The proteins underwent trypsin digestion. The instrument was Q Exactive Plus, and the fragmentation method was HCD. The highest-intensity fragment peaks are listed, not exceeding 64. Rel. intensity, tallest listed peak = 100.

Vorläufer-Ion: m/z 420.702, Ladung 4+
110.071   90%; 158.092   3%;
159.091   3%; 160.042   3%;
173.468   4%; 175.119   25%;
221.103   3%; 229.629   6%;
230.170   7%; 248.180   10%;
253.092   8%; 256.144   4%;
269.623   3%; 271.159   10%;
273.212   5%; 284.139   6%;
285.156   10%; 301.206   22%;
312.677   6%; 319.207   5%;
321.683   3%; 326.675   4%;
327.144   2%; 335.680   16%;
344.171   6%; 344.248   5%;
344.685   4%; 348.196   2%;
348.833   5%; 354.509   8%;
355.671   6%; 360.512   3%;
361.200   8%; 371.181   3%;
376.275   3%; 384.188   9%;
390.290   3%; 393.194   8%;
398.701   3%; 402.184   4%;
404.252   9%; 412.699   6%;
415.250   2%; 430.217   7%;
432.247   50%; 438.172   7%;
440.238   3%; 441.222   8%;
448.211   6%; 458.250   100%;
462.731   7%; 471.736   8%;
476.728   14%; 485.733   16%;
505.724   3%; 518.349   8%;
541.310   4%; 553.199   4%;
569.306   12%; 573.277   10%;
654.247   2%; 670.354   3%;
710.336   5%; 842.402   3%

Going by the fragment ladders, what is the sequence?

Given a precursor m/z of 420.702 and a charge of 4+, the neutral mass equals 1678.779 Da.

y-ion ladder, read starting at the C-terminus, from H2O plus a proton (19.018):
y1 175.119: +156.101 = R
y2 361.200: +186.081 = W
y3 458.250: +97.050 = P
y4 573.277: +115.027 = D
y5 710.336: +137.059 = H
The last y ion falls 969.45 short of MH+, which corresponds to a gap that this step does not resolve

b series, read from the N-terminus, starting from a proton (1.007):
b1 301.206: +300.199 = A with the terminal +229.16
b2 432.247: +131.041 = M
b3 569.306: +137.059 = H
b4 670.354: +101.048 = T
b6 842.402: +172.048 = a gap consistent with D + G

The complement of y 710.336 lies 128.06 from b 842.402: Q

Reading, N- to C-terminus: (tmt)-AMHT<gap 172.048>QHDPWR (unresolved stretches are given as masses).

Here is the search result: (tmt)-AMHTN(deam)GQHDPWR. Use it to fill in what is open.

172.048 Da is N(deam)G, whose residues add up to 172.048.
Whole peptide: calculated 1678.784 Da, measured 1678.779.

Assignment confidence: almost certain, 99%
Fragment assignments:
y(3) 458.250
H immonium 110.071
b(2) 432.247
y(1) 175.119
b(1) 301.206
b(7)²⁺ 485.733
b(4)²⁺ 335.680
b(7)-H2O²⁺ 476.728
b(3) 569.306
b(3)²⁺ 285.156
y(4) 573.277
b(5)-H2O²⁺ 384.188
a(2) 404.252
int. HD 253.092
y(3)-NH3 441.222
b(5)²⁺ 393.194
y(2) 361.200
int. N(deam)GQH 438.172
whole tag 230.170
b(6)-H2O²⁺ 412.699
y(5)²⁺ 355.671
y(2)-NH3 344.171
int. PW 284.139
y(3)²⁺ 229.629
y(7)²⁺ 448.211
y(5) 710.336
a(1) 273.212
int. PW-CO 256.144
b(4)-H2O²⁺ 326.675
a(3) 541.310
b(6) 842.402
y(1)-NH3 158.092
y(3)-H2O 440.238
W immonium 159.091
y(8)²⁺ 505.724
b(4) 670.354